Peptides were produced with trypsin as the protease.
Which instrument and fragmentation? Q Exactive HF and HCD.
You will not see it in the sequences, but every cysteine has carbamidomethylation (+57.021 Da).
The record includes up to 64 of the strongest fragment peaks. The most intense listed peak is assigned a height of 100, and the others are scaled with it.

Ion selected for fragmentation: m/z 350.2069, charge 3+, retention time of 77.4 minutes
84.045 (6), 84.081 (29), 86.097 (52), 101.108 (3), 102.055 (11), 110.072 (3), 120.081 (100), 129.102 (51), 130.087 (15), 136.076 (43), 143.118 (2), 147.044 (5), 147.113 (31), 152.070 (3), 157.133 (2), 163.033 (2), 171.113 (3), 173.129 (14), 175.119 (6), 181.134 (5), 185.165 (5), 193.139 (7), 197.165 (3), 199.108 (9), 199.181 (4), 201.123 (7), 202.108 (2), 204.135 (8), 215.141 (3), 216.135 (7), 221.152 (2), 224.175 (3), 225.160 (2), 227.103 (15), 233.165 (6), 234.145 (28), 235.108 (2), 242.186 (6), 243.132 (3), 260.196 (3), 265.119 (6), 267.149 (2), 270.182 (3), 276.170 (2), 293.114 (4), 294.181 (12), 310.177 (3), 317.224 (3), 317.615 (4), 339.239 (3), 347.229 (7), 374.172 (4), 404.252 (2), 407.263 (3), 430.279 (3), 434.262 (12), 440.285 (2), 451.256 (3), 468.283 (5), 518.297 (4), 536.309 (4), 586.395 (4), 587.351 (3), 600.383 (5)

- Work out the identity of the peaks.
  y1 147.11
y2 234.15
y3 347.23
y4 434.26
b2 242.19
b3 339.24
b4 468.28
y1-H2O 129.10
y1-NH3 130.09
y2-H2O 216.14
b2-H2O 224.18
b2-NH3 225.16
b4-NH3 451.26
a1 101.11
a4 440.29
int. SL-CO 173.13
int. PE-CO 199.11
int. SL 201.12
int. PE 227.10
int. FS 235.11
int. PEF 374.17
imm. E-H2O 84.05
imm. K-NH3 84.08
imm. L/I 86.10
imm. E 102.06
imm. F 120.08

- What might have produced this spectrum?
  KIPEFSLSK (0.99)

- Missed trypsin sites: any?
  Yes, 1; the enzyme did not cut after K1.

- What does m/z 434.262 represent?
  Assignment for m/z 434.262: y4, i.e. the last 4 residues (SLSK), charge 1+.

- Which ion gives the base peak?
  The ion at m/z 120.081 is imm. F, corresponding to the immonium ion of phenylalanine.

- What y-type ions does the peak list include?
  y1, y2, y3 and y4.